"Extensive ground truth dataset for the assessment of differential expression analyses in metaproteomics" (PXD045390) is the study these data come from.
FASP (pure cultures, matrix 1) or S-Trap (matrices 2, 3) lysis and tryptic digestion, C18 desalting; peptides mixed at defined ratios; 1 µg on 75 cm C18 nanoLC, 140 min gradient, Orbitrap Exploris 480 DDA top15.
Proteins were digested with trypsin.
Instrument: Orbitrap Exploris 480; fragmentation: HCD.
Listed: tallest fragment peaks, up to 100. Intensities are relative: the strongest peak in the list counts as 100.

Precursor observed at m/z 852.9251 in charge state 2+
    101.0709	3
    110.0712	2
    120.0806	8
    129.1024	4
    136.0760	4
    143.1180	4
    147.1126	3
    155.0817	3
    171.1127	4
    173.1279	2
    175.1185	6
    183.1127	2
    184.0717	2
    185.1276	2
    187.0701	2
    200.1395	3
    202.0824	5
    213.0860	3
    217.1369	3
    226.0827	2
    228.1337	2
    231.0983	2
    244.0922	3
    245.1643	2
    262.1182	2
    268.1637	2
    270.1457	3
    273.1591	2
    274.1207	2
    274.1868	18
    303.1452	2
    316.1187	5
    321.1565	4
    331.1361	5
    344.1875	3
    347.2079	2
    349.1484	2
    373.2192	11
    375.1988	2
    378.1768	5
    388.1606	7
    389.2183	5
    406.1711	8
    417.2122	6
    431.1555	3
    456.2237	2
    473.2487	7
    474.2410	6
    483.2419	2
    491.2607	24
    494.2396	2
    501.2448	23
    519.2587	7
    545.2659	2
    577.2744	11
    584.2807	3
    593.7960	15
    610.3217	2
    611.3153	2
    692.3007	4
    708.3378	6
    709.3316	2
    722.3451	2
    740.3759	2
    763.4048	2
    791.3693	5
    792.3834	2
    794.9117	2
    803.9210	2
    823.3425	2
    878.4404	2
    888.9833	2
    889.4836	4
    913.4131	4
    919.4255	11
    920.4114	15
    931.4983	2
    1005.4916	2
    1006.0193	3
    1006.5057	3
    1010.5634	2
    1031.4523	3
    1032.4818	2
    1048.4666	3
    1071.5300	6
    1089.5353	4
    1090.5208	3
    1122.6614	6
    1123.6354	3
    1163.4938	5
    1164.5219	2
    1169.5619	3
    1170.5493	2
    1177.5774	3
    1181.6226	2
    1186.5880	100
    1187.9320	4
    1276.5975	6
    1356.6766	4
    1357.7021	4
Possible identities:
#1 GSGFGIPGIQVDGMDVR, probability 0.99
Chemical formula: C73H117N21O24S | Error: +3.2 ppm | Share of listed intensity explained: 61% | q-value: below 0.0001 | Order taken from the database: G1-G3, G8-I9, G13-M14
What each peak is:
- 175.1185: y1
- 274.1868: y2
- 389.2183: y3
- 577.2744: y5
- 692.3007: y6
- 791.3693: y7
- 919.4255: y8
- 1089.5353: y10
- 545.2659: y10++
- 1186.5880: y11
- 593.7960: y11++
- 1356.6766: y13
- 202.0824: b3
- 349.1484: b4
- 406.1711: b5
- 519.2587: b6
- 1071.5300: y10-H2O
- 1169.5619: y11-NH3
- 184.0717: b3-H2O
- 331.1361: b4-H2O
- 388.1606: b5-H2O
- 501.2448: b6-H2O
- 321.1565: a4
- 378.1768: a5
- 491.2607: a6
- 143.1180: GI-CO internal
- 155.0817: PG internal
- 171.1127: GI internal
- 200.1395: QV-CO internal
- 228.1337: QV internal
- 262.1182: GFG internal
- 268.1637: GIP internal
- 375.1988: GFGI internal
- 610.3217: PGIQVD internal
- 101.0709: imm Q
- 120.0806: imm F